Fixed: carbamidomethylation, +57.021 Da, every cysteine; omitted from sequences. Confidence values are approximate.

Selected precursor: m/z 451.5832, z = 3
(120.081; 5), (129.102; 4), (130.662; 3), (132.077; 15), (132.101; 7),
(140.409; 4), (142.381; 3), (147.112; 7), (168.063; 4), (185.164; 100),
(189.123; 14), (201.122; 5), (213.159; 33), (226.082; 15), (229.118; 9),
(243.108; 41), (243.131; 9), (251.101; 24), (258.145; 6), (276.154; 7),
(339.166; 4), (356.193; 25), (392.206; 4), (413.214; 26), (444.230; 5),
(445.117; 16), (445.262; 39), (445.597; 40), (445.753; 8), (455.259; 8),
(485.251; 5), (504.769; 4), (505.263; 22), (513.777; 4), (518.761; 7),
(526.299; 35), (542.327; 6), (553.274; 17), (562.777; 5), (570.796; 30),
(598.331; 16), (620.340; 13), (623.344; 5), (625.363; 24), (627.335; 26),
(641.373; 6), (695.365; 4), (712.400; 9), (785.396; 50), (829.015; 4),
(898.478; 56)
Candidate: VLNQLCVLHEK
P(correct): 0.99
PTMs: only the fixed ones; Calculated monoisotopic mass: 1351.7282 Da; Error: -0.3 ppm; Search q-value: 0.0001; Source protein: Albumin (ALB, P02768); Location: 480-490; Observed mass: 1351.728 Da; Residues whose order the peaks leave open: none
Fragment assignments: y1-H2O (129.102), y1 (147.112), a2 (185.164), b2 (213.159), internal NQ (243.108), y2-H2O (258.145), y2 (276.154), internal LNQ (356.193), y3 (413.214), b4 (455.259), y8-H2O++ (504.769), y8-NH3++ (505.263), y8++ (513.777), y4 (526.299), y9++ (570.796), y5 (625.363), y10++ (627.335), y6 (785.396), y7 (898.478)

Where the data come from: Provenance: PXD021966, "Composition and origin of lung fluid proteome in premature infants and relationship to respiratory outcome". The biological source of the sample is Homo sapiens. Sample details: material: tracheal aspirate; clinical group: intubated premature infant with lung injury. Proteins were cut into peptides with trypsin. Instrument: Q Exactive (fragmentation by HCD).